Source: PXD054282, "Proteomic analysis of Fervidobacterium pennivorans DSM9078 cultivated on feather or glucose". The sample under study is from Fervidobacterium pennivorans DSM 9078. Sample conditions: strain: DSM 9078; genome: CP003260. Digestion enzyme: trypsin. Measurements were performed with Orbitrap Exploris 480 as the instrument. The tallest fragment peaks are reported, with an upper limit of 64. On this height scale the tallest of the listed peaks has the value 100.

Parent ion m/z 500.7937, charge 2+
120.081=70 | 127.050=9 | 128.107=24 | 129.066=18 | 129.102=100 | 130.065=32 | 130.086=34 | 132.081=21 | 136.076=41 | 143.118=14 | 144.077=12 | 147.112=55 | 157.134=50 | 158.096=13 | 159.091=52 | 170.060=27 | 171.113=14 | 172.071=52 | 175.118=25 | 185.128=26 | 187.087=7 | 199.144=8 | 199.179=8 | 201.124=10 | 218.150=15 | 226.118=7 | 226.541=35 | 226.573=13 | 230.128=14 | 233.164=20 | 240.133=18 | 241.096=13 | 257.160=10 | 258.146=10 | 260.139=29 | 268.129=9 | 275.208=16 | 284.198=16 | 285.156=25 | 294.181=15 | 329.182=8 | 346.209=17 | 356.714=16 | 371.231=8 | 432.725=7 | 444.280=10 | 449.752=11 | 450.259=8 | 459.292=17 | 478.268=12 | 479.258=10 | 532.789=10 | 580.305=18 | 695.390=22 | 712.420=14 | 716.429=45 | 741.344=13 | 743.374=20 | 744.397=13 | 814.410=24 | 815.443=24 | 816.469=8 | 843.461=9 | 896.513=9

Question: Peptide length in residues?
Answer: Its length is 10 residues.

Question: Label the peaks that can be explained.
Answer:
* 147.112 = y1
* 346.209 = y3
* 459.292 = y4
* 716.429 = y7
* 172.071 = b2
* 285.156 = b3
* 129.102 = y1-H2O
* 130.086 = y1-NH3
* 258.146 = y2-NH3
* 329.182 = y3-NH3
* 268.129 = b3-NH3
* 144.077 = a2
* 257.160 = a3
* 371.231 = internal LGSL

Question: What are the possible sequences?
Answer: NGLGSLIAQK
Probability: 0.99

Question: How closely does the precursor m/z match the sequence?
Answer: Referenced to the computed m/z of 500.7929, the error is +1.6 ppm.

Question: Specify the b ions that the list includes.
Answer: b2 and b3.

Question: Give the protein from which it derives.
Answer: Transketolase (Ferpe_1960, H9UER5), residues 564 to 573.

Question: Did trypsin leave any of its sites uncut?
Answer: Count: 0.